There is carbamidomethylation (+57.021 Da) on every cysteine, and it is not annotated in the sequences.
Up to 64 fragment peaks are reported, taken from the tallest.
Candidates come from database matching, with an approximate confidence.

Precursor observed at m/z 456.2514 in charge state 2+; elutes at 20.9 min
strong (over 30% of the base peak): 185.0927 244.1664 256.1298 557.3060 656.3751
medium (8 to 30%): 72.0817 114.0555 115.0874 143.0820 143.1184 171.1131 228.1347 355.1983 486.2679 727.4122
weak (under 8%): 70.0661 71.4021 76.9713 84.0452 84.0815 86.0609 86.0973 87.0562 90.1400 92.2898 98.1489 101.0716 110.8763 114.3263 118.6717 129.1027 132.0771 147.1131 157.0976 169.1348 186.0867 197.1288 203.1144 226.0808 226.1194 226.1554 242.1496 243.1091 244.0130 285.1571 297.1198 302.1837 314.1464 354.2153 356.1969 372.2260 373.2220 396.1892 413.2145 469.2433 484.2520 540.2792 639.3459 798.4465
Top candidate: [Acetyl]-AAAVANQPK
Certainty: 0.99
Mods: acetylation on the N-terminus
Theoretical neutral mass: 910.4872 Da
Matched intensity: 93%
Backbone bonds with an ion: 8 of 8
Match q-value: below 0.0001
Protein: Eukaryotic translation initiation factor 3 subunit G (TIF35, A0A2H3HAH5)
Precursor neutral mass: 910.488 Da
Stretches of unproven order: none
Matched peaks:
70.0661,imm P
72.0817,imm V
84.0452,imm Q-NH3
84.0815,imm K-NH3
86.0609,a1
87.0562,imm N
101.0716,imm Q
114.0555,b1
115.0874,int AA-CO
129.1027,y1-H2O
143.0820,int AA
143.1184,int AV-CO
147.1131,y1
157.0976,a2
171.1131,int AV
185.0927,b2
186.0867,int AN
226.1194,int QP
226.1554,y2-H2O
228.1347,a3
242.1496,int AAV
243.1091,int NQ
244.1664,y2
256.1298,b3
285.1571,int VAN
314.1464,int ANQ
354.2153,y3-H2O
355.1983,b4
356.1969,int AVAN
372.2260,y3
413.2145,int VANQ
469.2433,y4-NH3
486.2679,y4
540.2792,b6
557.3060,y5
639.3459,y6-NH3
656.3751,y6
727.4122,y7
798.4465,y8

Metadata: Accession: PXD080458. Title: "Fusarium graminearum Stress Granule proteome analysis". Sample: Fusarium graminearum. Digest: trypsin. MS used: Q Exactive.